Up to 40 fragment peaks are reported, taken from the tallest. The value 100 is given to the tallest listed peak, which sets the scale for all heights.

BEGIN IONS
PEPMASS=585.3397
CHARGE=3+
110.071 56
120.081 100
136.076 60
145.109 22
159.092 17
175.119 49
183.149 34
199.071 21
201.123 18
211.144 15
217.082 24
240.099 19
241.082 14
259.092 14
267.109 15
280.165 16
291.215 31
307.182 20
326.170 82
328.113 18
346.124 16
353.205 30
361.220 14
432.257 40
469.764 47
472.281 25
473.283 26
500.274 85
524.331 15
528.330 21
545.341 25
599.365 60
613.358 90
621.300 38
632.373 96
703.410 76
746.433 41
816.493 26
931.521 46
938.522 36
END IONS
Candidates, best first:
* (itraq4)-AHFLPLDLASLASVR, 99%
Modifications: an iTRAQ 4-plex tag on the N-terminus
Formula: C78[13C]3H132N21[15N]O21
Monoisotopic mass: 1753.0008 Da
Precursor error: -2.0 ppm
Share of listed intensity explained: 69%
Bonds covered: 11 of 14
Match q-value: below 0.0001
Protein: Polyprenol dehydrogenase (Dhrsx, Q8VBZ0)
Protein's organism: Mus musculus
Fragment ions: 110.071 immonium H, 120.081 immonium F, 145.109 whole tag, 175.119 y1, 183.149 internal LP-CO, 201.123 internal SL, 211.144 internal LP, 307.182 b4 2+, 326.170 internal PLD, 353.205 b2, 361.220 y3, 432.257 y4, 469.764 b7 2+, 472.281 a3, 500.274 b3, 545.341 y5, 613.358 b4, 632.373 y6, 703.410 y7, 816.493 y8, 931.521 y9, 938.522 b7

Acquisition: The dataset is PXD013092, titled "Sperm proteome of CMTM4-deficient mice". Sample organism: Mus musculus. Sample details: material: sperm; itraq mix: Cmtm4 knockout and wild type. The protease here was trypsin. Source instrument: Q Exactive.